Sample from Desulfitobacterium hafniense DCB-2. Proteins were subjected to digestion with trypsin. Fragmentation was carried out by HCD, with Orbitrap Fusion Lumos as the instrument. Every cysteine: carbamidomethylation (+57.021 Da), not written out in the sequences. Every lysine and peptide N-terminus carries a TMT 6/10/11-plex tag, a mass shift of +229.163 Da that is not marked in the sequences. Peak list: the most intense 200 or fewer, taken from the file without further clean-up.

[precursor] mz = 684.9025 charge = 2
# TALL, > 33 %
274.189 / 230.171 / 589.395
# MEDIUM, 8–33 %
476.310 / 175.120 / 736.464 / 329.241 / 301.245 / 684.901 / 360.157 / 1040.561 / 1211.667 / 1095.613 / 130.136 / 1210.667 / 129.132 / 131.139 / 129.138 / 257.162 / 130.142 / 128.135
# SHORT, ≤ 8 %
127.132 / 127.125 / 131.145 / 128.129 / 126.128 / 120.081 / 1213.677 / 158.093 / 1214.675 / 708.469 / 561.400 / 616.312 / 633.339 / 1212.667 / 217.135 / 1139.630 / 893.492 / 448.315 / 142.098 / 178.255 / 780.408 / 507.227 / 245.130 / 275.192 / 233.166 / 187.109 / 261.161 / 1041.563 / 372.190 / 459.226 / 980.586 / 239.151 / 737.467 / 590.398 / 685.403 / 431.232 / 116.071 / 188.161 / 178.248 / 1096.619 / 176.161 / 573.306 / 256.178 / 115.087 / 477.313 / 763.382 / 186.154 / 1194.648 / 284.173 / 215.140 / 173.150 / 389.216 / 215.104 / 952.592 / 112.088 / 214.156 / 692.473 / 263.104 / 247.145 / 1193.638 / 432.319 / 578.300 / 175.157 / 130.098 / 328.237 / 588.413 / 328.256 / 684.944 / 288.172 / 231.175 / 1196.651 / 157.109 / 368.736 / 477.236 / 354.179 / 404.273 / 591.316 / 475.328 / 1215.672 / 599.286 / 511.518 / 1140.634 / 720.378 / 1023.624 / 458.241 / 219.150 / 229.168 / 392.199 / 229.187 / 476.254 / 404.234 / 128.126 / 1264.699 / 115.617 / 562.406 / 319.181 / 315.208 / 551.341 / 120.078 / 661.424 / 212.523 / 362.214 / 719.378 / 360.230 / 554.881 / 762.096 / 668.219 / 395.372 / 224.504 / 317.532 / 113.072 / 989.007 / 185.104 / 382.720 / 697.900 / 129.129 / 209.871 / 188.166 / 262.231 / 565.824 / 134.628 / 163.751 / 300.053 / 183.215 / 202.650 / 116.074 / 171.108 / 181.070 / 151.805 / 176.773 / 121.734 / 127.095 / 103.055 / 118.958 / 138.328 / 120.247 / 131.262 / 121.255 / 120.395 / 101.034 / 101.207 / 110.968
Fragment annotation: 112.088 (immonium R-17), 120.081 (immonium F), 126.128 (tag reporter), 127.125 (tag reporter), 127.132 (tag reporter), 128.126 (tag reporter), 128.129 (tag reporter), 128.135 (tag reporter), 129.129 (tag reporter), 129.132 (tag reporter), 129.138 (tag reporter), 130.136 (tag reporter), 130.142 (tag reporter), 131.139 (tag reporter), 131.145 (tag reporter), 157.109 (y1-18), 158.093 (y1-17), 175.120 (y1), 187.109 (internal DV-28), 215.104 (internal DV), 217.135 (internal FP-28), 230.171 (tag ion), 231.175 (tag ion iso1), 233.166 (internal FL-28), 245.130 (internal FP), 256.178 (y2-18), 257.162 (y2-17), 261.161 (internal FL), 263.104 (internal FD), 274.189 (y2), 275.192 (y2 iso1), 301.245 (a1), 329.241 (b1), 360.157 (internal PFD), 372.190 (y3-17), 389.216 (y3), 392.199 (internal FPF), 448.315 (a2), 459.226 (internal PFDV), 476.310 (b2), 477.313 (b2 iso1), 507.227 (internal FPFD), 561.400 (a3), 562.406 (a3 iso1), 589.395 (b3), 590.398 (b3 iso1), 616.312 (y5-17), 633.339 (y5), 684.901 (parent^2), 685.403 (parent^2 iso1), 708.469 (a4), 736.464 (b4), 737.467 (b4 iso1), 763.382 (y6-17), 780.408 (y6), 893.492 (y7), 952.592 (a6), 980.586 (b6), 1040.561 (y8), 1041.563 (y8 iso1), 1095.613 (b7), 1096.619 (b7 iso1)
Call: VFLFPFDVR (confidence 0.99)
Calculated monoisotopic mass: 1367.7804 Da; Precursor mass error: +7.3 ppm; Protein: Putative restriction endonuclease domain-containing protein (Dhaf_1002, B8FYH5); Protein positions: 68-76; Taxon: Desulfitobacterium hafniense; Observed mass: 1367.790 Da; Order not fixed by the main ion series: P5-F6